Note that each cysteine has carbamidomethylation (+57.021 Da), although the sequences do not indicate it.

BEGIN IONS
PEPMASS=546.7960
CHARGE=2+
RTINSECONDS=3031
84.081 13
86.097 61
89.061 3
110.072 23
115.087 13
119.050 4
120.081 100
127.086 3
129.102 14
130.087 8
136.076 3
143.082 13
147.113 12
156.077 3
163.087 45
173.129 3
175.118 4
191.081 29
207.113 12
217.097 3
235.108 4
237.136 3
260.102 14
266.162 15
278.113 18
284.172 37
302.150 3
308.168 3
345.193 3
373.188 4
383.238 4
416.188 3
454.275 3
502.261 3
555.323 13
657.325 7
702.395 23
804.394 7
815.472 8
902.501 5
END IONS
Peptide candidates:
  [Carbamyl]-FSLFTAVHK - firm, 99%
Mods: carbamylation on the N-terminus; Molecular formula: C52H77N13O13; Error: +1.0 ppm; Intensity explained: 83%; Cleavages seen: 8 of 8; From protein: GMP reductase 2 (GMPR2, Q9P2T1); Residues: 70-78
Identified fragments: 120.081 [imm F]; 86.097 [imm L/I]; 163.087 [a1]; 284.172 [y2]; 191.081 [b1]; 110.072 [imm H]; 702.395 [y6]; 278.113 [b2]; 266.162 [y2-H2O]; 260.102 [b2-H2O]; 129.102 [y1-H2O]; 555.323 [y5]; 84.081 [imm K-NH3]; 147.113 [y1]; 815.472 [y7]; 130.087 [y1-NH3]; 902.501 [y8]; 373.188 [b3-H2O]; 383.238 [y3]; 237.136 [int VH]; 308.168 [int AVH]; 454.275 [y4]

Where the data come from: In terms of species, the sample is from Homo sapiens. Recorded for this sample: material: lung tissue; clinical group: adjacent non-tumor lung; method: label-free LC-MS/MS, Q Exactive, basic reversed-phase fractionation; fraction: bRPLC fraction 01. Digest: trypsin. Note that fragmentation was by HCD.